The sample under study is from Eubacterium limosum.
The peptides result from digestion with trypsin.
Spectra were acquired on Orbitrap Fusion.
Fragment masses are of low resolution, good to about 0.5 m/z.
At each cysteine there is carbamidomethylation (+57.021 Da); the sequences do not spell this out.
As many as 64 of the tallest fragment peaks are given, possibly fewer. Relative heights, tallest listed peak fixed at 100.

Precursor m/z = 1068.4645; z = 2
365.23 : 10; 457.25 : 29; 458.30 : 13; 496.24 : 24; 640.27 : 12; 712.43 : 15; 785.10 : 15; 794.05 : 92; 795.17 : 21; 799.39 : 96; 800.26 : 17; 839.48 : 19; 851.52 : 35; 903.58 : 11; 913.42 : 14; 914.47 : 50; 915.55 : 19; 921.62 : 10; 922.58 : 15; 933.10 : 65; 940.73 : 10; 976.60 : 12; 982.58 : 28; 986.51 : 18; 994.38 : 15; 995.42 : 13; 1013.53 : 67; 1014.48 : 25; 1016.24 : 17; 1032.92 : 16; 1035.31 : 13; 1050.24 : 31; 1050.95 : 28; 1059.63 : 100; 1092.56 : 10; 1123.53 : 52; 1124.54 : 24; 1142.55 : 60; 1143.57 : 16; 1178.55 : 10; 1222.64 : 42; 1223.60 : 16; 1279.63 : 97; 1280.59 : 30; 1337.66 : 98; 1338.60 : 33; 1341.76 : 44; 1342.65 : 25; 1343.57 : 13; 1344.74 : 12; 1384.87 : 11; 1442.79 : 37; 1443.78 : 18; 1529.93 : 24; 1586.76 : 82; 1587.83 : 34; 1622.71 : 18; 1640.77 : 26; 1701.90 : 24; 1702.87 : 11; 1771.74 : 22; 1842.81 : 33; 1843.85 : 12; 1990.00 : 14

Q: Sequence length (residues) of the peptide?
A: Peptide length = 19 residues.

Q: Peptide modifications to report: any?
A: No modification to report.

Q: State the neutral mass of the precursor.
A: Computed: 2134.914 Da. Method: (m/z − 1.00728) × 2.

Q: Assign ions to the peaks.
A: 365.23 [y3]; 496.24 [y4]; 712.43 [y6]; 799.39 [y7]; 914.47 [y8]; 1013.53 [y9]; 1142.55 [y10]; 1279.63 [y11]; 640.27 [y11^2]; 1442.79 [y12]; 1586.76 [y14]; 794.05 [y14^2]; 1701.90 [y15]; 851.52 [y15^2]; 933.10 [y16^2]; 982.58 [y17^2]; 1032.92 [y18^2]; 994.38 [b9]; 1123.53 [b10]; 1222.64 [b11]; 1337.66 [b12]; 1640.77 [b15]; 1771.74 [b16]; 1842.81 [b17]; 1990.00 [b18]; 785.10 [y14-H2O^2]; 839.48 [b8-H2O]; 1622.71 [b15-H2O]; 1059.63 [p-H2O^2]; 800.26 [y7 iso1]; 915.55 [y8 iso1]; 1014.48 [y9 iso1]; 1143.57 [y10 iso1]; 1223.60 [b11 iso1]; 1280.59 [y11 iso1]; 1338.60 [b12 iso1]; 1443.78 [y12 iso1]; 1587.83 [y14 iso1]; 1702.87 [y15 iso1]; 1843.85 [b17 iso1]

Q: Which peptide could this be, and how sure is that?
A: ATVYDGSYHEVDSSEMAFK 0.99

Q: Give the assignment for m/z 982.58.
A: The ion y17^2 gives the peak at m/z 982.58; it corresponds to the last 17 residues (VYDGSYHEVDSSEMAFK), charge 2+.